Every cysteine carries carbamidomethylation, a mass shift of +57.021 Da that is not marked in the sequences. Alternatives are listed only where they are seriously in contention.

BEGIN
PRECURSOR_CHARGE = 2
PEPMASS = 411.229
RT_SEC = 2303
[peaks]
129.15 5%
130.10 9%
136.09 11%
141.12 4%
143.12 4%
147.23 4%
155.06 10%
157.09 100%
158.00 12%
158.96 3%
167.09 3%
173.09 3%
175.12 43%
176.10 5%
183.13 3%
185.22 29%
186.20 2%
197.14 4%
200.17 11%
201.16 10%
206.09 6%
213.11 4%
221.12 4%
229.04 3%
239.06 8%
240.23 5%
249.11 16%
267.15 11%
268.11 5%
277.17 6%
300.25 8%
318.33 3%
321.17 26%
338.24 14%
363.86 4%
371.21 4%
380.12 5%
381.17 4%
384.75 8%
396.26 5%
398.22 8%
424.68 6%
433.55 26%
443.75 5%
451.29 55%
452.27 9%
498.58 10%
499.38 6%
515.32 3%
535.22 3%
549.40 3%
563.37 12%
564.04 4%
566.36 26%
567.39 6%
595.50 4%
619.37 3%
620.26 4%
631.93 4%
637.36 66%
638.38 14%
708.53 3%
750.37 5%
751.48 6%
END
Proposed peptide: ALADIYR [confident]
Mods: none | Calculated mass: 820.4443 Da | Backbone bonds with an ion: 6 of 6 | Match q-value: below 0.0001 | Protein match: Nitroreductase (MSMEI_1596, I7G631) | Protein positions: 64-70 | Neutral mass: 820.443 Da | Residues the ladder does not order: none
What each peak is: {"imm. Y": 136.09, "a2": 157.09, "b2-18": 167.09, "y1": 175.12, "b2": 185.22, "y2-17": 321.17, "y2": 338.24, "b4": 371.21, "y3": 451.29, "y3+i": 452.27, "y4-17": 549.40, "y4": 566.36, "y4+i": 567.39, "y5": 637.36, "y5+i": 638.38, "y6": 750.37}

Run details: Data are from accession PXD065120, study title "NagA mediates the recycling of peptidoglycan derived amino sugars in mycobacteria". The origin of the sample is Mycolicibacterium smegmatis. The sample: material: whole cells; medium: Middlebrook 7H9; time: mid-exponential phase (OD600 0.8); genotype: wild type. Digested with trypsin. Mass spectrometer: Orbitrap Fusion. MS2 resolution: low (0.5 m/z tolerance).